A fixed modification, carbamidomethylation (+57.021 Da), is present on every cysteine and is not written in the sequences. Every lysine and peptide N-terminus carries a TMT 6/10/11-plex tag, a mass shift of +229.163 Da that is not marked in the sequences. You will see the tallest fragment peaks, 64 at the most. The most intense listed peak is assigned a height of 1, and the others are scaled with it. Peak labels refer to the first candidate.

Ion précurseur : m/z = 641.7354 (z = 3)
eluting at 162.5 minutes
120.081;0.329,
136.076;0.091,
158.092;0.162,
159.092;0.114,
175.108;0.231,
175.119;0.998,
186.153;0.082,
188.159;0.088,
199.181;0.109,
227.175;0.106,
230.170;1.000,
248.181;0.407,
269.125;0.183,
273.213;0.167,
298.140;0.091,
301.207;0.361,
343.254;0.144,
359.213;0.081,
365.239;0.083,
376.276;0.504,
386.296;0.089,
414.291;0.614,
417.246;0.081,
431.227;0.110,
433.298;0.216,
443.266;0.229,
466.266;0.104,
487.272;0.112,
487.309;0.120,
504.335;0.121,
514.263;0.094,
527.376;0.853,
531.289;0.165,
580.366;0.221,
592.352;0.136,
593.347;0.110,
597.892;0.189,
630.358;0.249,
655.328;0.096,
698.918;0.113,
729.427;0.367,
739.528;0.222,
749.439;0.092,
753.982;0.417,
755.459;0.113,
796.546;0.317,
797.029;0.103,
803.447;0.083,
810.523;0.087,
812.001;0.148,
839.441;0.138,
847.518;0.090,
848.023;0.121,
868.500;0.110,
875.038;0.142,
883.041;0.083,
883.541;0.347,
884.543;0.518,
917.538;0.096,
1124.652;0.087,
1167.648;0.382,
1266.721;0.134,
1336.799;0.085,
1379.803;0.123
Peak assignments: 158.092 y1-NH3, 175.119 y1, 199.181 internal-LI-CO, 227.175 internal-LI, 230.170 intact tag, 273.213 a1, 301.207 b1, 386.296 a2, 414.291 b2, 417.246 y3, 443.266 y7^2, 514.263 y4-NH3, 527.376 b3, 531.289 y4, 597.892 b9^2, 630.358 y5, 698.918 y12^2, 729.427 y6, 739.528 b5, 753.982 b12^2, 755.459 y13^2, 796.546 b6, 810.523 b13^2, 812.001 y14^2, 868.500 y7-NH3, 875.038 b14^2, 1167.648 y10-NH3, 1266.721 y11-NH3, 1379.803 y12-NH3
Leading candidate: ALILVGLERVVNLER
Estimated probability: 0.99
Mods: only the fixed ones | Elemental formula: C84[13C]4H156N23[15N]O23 | Calculated mass: 1922.1880 Da | Precursor mass error: -1.9 ppm | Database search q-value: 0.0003 | Observed mass: 1922.184 Da | Order not fixed by the main ion series: L4-V5, L7-E8

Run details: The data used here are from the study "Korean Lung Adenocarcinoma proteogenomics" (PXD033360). Sample: Homo sapiens. Recorded for this sample: material: lung tissue; clinical group: never-smoker lung adenocarcinoma without EGFR or ALK alteration; extract: tryptic peptides, high-pH reversed-phase fraction, global proteome; fraction: 5. Proteolytic enzyme: trypsin. The measurements used Q Exactive as the mass spectrometer and HCD for fragmentation.